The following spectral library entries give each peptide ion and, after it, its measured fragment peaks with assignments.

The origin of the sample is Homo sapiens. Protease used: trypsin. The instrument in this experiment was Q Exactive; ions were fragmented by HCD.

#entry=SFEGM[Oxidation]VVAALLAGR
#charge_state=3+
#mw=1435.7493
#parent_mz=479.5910
100.05; 1
102.07; 2
107.07; 2
109.07; 2
111.04; 9
113.06; 9
117.09; 1
120.08; 8 (Imm-F)
122.07; 2
123.08; 2
125.06; 3
129.10; 2
131.07; 8
133.09; 100
135.07; 2
137.06; 6
139.08; 2
151.10; 7
153.06; 3
155.07; 16
157.09; 4
157.13; 2
158.09; 2 (y(1)-NH3+)
175.10; 5
175.12; 2 (y(1)+)
177.10; 4
177.11; 24
181.09; 1
189.16; 2
195.12; 7
199.10; 5
205.06; 1
207.11; 12 (a(2)+)
219.12; 2
221.14; 3
225.11; 2
232.14; 3 (y(2)+)
233.17; 5
235.11; 3 (b(2)+)
239.15; 5
243.12; 4
256.17; 2 (internal-AAL)
261.16; 3
283.18; 4
287.15; 3
302.41; 2
303.18; 9 (y(3)+)
316.10; 3 (internal-EGM[Oxidation]-H2O)
327.20; 3
331.18; 2
334.11; 2 (internal-EGM[Oxidation])
371.23; 2
387.17; 2
399.30; 1
416.26; 12 (y(4)+)
461.18; 2
529.35; 5 (y(5)+)
550.20; 2 (b(5)-H2O+)
568.21; 2 (b(5)+)
600.38; 6 (y(6)+)
603.28; 2 (b(6)-CH4SO+)
671.42; 12 (y(7)+)
698.49; 4
770.49; 2 (y(8)+)
Confidence: 99%

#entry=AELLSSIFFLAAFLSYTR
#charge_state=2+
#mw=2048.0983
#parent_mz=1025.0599
101.07; 27
110.07; 60
120.08; 74 (Imm-F)
129.10; 34
130.09; 27
136.08; 66 (Imm-Y)
143.12; 27
147.11; 30
155.08; 11
155.12; 20
157.13; 13 (internal-LA-CO)
159.09; 25
171.11; 20
172.11; 14
173.09; 23 (a(2)+)
173.13; 15 (internal-LS-CO)
175.12; 37 (y(1)+)
183.11; 14 (internal-LS-H2O)
183.15; 16
185.13; 13 (internal-LA)
197.13; 14
199.18; 21 (internal-LL-CO)
200.10; 19
200.14; 87
201.09; 100 (b(2)+)
201.12; 26 (internal-LS)
207.11; 14
211.14; 13
215.14; 16 (internal-EL-CO)
227.18; 21 (internal-LL)
228.13; 39
235.11; 15
242.15; 18
243.13; 14 (internal-EL)
244.17; 29
254.15; 17
259.17; 17
261.16; 16 (internal-IF)
270.14; 16
285.14; 12
302.41; 14
314.17; 88 (b(3)+)
314.21; 11 (internal-LLS)
328.16; 14
383.19; 29
399.26; 16 (a(4)+)
401.21; 11
427.26; 16 (b(4)+)
439.23; 24 (y(3)+)
496.28; 25 (b(5)-H2O+)
526.26; 37 (y(4)+)
530.31; 13
583.31; 18 (b(6)-H2O+)
639.35; 19 (y(5)+)
786.42; 29 (y(6)+)
857.46; 49 (y(7)+)
928.49; 51 (y(8)+)
943.50; 17
1041.58; 36 (y(9)+)
1188.64; 45 (y(10)+)
1335.72; 65 (y(11)+)
1448.79; 14 (y(12)+)
1535.83; 14 (y(13)+)
1622.86; 17 (y(14)+)
Confidence: 99%